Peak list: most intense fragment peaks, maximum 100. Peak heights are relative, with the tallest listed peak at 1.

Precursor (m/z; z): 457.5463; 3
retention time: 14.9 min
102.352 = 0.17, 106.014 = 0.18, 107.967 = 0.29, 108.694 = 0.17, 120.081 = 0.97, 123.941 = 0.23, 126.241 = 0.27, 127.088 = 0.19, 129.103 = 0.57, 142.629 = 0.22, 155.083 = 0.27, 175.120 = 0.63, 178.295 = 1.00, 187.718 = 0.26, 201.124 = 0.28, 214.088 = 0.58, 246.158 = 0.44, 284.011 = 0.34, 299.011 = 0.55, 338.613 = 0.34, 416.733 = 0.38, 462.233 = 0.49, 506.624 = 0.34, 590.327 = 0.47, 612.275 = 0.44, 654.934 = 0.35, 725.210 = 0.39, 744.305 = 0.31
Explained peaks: y1 at 175.120, y2 at 246.158, y4 at 462.233, y5 at 590.327, y7(2+) at 416.733, imm. F at 120.081
Proposed peptide: FM(ox)EDIEKSEAR (confident)
Modifications: oxidation on M2
Share of listed intensity explained: 30%
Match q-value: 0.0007
Protein match: Endoribonuclease Dicer (DICER1, Q9UPY3)
Location: 896-906
Order taken from the database: F1-D4, I5-E6, S8-E9

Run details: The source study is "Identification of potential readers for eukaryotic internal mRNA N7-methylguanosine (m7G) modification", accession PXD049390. This one is from Homo sapiens. Sample details: strain: HepG2; material: cell lysate; extract: biotinylated RNA probe streptavidin pull-down; fraction: gel band 01. Enzyme used for proteolysis: trypsin. Instrument of acquisition: Orbitrap Fusion Lumos.